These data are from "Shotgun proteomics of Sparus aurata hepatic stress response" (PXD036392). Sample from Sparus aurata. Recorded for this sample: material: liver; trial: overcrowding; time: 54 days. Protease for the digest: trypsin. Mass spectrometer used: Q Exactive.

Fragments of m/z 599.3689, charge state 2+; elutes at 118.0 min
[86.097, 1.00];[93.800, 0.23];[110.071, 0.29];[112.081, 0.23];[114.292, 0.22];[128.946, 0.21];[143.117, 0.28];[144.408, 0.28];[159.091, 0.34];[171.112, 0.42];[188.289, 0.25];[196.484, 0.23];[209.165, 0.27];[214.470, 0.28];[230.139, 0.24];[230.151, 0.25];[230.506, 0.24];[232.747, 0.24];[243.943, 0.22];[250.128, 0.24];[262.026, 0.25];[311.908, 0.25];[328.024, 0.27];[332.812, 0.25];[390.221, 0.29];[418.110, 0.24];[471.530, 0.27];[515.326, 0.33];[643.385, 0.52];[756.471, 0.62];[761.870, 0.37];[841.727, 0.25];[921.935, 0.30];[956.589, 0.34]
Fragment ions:
| m/z | ion |
|---|---|
| 86.097 | immonium L/I |
| 756.471 | y6 |
| 643.385 | y5 |
| 171.112 | b2 |
| 956.589 | y8 |
| 515.326 | y4 |
| 143.117 | a2 |
Likeliest peptide: GLASLLQVQLR [0.99]
PTMs: none; Molecular formula: C53H96N16O15; Calculated monoisotopic mass: 1196.7241 Da; Bonds covered: 5 of 10; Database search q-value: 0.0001; Protein: Microsomal triglyceride transfer protein (MTTP, A0A671WSL7); Protein positions: 191-201; Precursor neutral mass: 1196.723 Da; Stretches of unproven order: G1-L2, S4-L5, V8-R11